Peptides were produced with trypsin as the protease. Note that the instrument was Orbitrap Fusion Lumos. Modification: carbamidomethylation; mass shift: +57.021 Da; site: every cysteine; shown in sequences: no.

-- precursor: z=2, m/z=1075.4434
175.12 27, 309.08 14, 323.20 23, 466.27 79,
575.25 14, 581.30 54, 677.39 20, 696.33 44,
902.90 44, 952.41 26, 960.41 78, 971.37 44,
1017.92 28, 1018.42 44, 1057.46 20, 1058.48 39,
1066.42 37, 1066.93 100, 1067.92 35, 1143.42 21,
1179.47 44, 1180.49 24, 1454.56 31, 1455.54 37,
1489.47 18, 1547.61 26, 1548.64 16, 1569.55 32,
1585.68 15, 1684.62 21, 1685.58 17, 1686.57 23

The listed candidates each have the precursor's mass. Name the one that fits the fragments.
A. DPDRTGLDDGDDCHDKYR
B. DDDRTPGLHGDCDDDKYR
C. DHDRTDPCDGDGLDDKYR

Answer: B, DDDRTPGLHGDCDDDKYR. The counts of b and y ions that match are 5 for A, 11 for B and 7 for C.

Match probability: 0.99
Peak assignments: 175.12 y1, 466.27 y3, 581.30 y4, 696.33 y5, 971.37 y7, 1143.42 y9, 1547.61 y13, 902.90 y15^2+, 960.41 y16^2+, 1017.92 y17^2+, 1179.47 b11, 1454.56 b13, 1569.55 b14, 1684.62 b15, 1066.42 parent-H2O^2+, 1066.93 parent-NH3^2+, 1018.42 y17^2+ M+1